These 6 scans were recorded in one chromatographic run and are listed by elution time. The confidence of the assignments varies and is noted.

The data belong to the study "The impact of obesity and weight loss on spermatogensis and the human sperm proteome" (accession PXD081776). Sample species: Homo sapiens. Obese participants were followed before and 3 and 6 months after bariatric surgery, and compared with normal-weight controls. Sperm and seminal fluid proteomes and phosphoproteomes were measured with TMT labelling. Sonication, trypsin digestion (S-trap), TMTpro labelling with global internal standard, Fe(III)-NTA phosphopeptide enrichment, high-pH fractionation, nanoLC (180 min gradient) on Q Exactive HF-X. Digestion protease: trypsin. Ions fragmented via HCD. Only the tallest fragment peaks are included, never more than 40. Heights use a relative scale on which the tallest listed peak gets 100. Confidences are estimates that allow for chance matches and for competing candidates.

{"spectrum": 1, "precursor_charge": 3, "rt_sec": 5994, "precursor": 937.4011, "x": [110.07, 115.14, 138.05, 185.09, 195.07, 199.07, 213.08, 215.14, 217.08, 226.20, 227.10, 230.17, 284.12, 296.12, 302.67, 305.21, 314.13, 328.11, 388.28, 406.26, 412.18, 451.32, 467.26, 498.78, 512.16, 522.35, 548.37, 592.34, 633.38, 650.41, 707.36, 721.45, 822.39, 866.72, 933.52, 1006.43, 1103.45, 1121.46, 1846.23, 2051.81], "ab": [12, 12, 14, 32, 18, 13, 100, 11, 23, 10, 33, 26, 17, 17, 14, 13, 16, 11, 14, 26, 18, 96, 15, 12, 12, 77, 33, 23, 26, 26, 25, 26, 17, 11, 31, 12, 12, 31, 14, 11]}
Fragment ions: 451.32 = y1 +K[+304.2071], 522.35 = y2 +A, 650.41 = y3 +Q, 721.45 = y4 +A, 933.52 = y6 +PD, 467.26 = y6²⁺, 406.26 = b1 +[+304.2071]-T, 592.34 = b2 +W, 707.36 = b3 +D, 822.39 = b4 +D, 633.38 = y3-NH3, 1006.43 = b6-H3PO4, 1121.46 = b7-H3PO4, 185.09 = internal DP-CO, 199.07 = internal ES-H2O, 213.08 = internal DP, 217.08 = internal ES, 227.10 = internal PE, 284.12 = internal PDA, 296.12 = internal PES-H2O, 314.13 = internal PES, 328.11 = internal DPD, 412.18 = internal PDAQ, 305.21 = intact tag
Likeliest peptide: [+304.2071]-TWDDDS[+79.9663]DPESETDPDAQAK[+304.2071]
Confidence: 0.85
Alternatives: [+304.2071]-TWDDDSDPES[+79.9663]ETDPDAQAK[+304.2071] [0.05]; [+304.2071]-TWDDDSDPESET[+79.9663]DPDAQAK[+304.2071] [0.05]
The fragments leave the site open.
Protein: F-box/WD repeat-containing protein 9 (FBXW9, Q5XUX1)
Neutral mass: 2809.181 Da
Residues whose order the peaks leave open: D5-D13, P14-D15

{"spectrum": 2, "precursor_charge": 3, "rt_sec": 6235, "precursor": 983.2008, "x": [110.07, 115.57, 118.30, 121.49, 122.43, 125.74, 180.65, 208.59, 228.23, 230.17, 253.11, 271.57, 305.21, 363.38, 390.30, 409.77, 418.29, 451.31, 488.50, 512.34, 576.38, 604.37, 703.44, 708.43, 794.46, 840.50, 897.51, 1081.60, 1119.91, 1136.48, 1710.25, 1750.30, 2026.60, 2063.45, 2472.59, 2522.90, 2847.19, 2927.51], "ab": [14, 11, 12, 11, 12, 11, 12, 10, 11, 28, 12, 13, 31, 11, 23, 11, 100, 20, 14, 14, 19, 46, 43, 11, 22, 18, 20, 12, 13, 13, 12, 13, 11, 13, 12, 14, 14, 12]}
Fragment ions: 451.31 = y1 +K[+304.2071], 794.46 = y5, 1081.60 = y8 +TSV, 418.29 = b1 +[+304.2071]-L, 604.37 = b2 +W, 703.44 = b3 +V, 840.50 = b4 +H, 897.51 = b5 +G, 390.30 = a1, 576.38 = a2, 110.07 = imm. H, 305.21 = intact tag
Likeliest peptide: [+304.2071]-LWVHGLS[+79.9663]K[+304.2071]EQTSVSGAQK[+304.2071]
Confidence: 0.80
Alternatives: [+304.2071]-LWVHGLSK[+304.2071]EQTS[+79.9663]VSGAQK[+304.2071] [0.05]; none of these [0.15]
The fragments leave the site open.
Protein: Semenogelin-1 (SEMG1, P04279)
Neutral mass: 2946.581 Da

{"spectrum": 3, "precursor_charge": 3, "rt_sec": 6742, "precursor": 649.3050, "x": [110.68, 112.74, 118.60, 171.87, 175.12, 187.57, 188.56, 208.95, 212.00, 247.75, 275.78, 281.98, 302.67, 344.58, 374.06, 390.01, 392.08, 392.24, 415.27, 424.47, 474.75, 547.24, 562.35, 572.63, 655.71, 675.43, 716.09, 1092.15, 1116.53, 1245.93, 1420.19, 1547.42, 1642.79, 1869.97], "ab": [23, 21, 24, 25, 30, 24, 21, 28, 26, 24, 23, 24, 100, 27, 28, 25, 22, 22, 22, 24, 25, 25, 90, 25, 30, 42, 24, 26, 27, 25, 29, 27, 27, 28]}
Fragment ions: 175.12 = y1 +R, 547.24 = y5, 392.24 = b1 +[+304.2071]-S, 562.35 = b3 +LG, 675.43 = b4 +L
Likeliest peptide: [+304.2071]-SLGLSLS[+79.9663]GGDQEDAGR
Confidence: 0.50
Alternatives: [+304.2071]-SLGLS[+79.9663]LSGGDQEDAGR [0.40]
The fragments leave the site open.
Protein: N-acetyl-D-glucosamine kinase (NAGK, Q9UJ70)
Neutral mass: 1944.893 Da

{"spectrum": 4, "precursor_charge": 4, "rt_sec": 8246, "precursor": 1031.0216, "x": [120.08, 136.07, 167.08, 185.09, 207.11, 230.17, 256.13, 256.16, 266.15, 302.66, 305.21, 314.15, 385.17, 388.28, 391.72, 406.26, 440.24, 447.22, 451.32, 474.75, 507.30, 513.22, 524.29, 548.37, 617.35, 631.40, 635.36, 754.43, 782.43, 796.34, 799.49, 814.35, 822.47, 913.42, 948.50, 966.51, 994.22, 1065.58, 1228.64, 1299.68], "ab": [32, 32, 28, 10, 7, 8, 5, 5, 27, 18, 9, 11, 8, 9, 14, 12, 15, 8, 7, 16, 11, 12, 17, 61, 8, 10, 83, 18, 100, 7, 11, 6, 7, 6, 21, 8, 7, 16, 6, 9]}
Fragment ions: 451.32 = y1 +K[+304.2071], 548.37 = y2 +P, 406.26 = b1 +[+304.2071]-T, 507.30 = b2 +T, 635.36 = b3 +Q, 782.43 = b4 +F, 966.51 = b6 +PS, 1065.58 = b7 +V, 1228.64 = b8 +Y, 1299.68 = b9 +A, 631.40 = y3-H3PO4, 799.49 = y5-H3PO4, 617.35 = b3-H2O, 948.50 = b6-H2O, 754.43 = a4, 167.08 = internal PS-H2O, 185.09 = internal PS, 256.13 = internal PGT, 385.17 = internal PGTE, 447.22 = internal PSVY, 513.22 = internal PGTEQ, 120.08 = imm. F, 136.07 = imm. Y, 305.21 = intact tag
Likeliest peptide: [+304.2071]-TTQFPSVYAVPGTEQTEAVGGLS[+79.9663]SK[+304.2071]PAT[+79.9663]PK[+304.2071]
Confidence: 0.25
Alternatives: [+304.2071]-TTQFPSVYAVPGT[+79.9663]EQTEAVGGLSSK[+304.2071]PAT[+79.9663]PK[+304.2071] [0.20]; [+304.2071]-TTQFPSVYAVPGTEQT[+79.9663]EAVGGLSSK[+304.2071]PAT[+79.9663]PK[+304.2071] [0.20]; [+304.2071]-TTQFPSVYAVPGTEQTEAVGGLSS[+79.9663]K[+304.2071]PAT[+79.9663]PK[+304.2071] [0.20]
The fragments leave the site open.
Protein: Calcium-binding tyrosine phosphorylation-regulated protein (CABYR, O75952)
Neutral mass: 4120.057 Da

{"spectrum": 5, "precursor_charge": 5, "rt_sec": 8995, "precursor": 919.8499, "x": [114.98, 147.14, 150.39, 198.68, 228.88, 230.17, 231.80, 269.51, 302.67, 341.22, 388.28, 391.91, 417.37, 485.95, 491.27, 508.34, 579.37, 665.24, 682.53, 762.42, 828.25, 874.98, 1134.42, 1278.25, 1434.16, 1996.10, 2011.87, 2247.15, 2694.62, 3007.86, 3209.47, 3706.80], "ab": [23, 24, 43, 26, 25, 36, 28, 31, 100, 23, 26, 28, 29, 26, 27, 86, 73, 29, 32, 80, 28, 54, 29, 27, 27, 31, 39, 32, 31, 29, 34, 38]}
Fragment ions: 508.34 = y2 +GK[+304.2071], 579.37 = y3 +A, 491.27 = b2 +[+304.2071]-EG, 762.42 = b5 +ITG, 874.98 = b12²⁺
Likeliest peptide: [+304.2071]-EGITGPPADSSK[+304.2071]PIGPDDAIDALSSDFTC[+57.0215]GS[+79.9663]PTAAGK[+304.2071]
Confidence: 0.40
Alternatives: [+304.2071]-EGITGPPADSSK[+304.2071]PIGPDDAIDALSSDFTC[+57.0215]GSPT[+79.9663]AAGK[+304.2071] [0.05]; none of these [0.55]
The fragments leave the site open.
Neutral mass: 4594.213 Da

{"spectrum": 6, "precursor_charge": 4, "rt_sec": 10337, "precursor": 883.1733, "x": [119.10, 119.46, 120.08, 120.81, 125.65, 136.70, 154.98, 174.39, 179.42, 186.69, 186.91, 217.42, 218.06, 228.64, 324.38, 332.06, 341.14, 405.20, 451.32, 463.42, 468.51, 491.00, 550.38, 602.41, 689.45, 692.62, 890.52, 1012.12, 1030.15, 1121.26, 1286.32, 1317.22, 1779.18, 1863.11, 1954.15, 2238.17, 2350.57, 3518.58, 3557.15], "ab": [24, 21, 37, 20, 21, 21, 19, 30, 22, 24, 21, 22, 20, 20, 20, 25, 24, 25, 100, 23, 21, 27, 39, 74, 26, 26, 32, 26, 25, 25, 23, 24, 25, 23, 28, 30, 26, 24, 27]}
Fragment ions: 451.32 = y1 +K[+304.2071], 550.38 = y2 +V, 890.52 = y5 +PDQ, 602.41 = b3 +[+304.2071]-ILA, 689.45 = b4 +S, 341.14 = internal PDQ, 120.08 = imm. F
Likeliest peptide: [+304.2071]-ILASS[+79.9663]C[+57.0215]C[+57.0215]SSNILGSVNVC[+57.0215]GFEPDQVK[+304.2071]
Confidence: 0.30
Alternatives: [+304.2071]-ILASSC[+57.0215]C[+57.0215]S[+79.9663]SNILGSVNVC[+57.0215]GFEPDQVK[+304.2071] [0.10]; [+304.2071]-ILASSC[+57.0215]C[+57.0215]SS[+79.9663]NILGSVNVC[+57.0215]GFEPDQVK[+304.2071] [0.10]; [+304.2071]-ILASSC[+57.0215]C[+57.0215]SSNILGS[+79.9663]VNVC[+57.0215]GFEPDQVK[+304.2071] [0.05]; none of these [0.45]
The fragments leave the site open.
Neutral mass: 3528.664 Da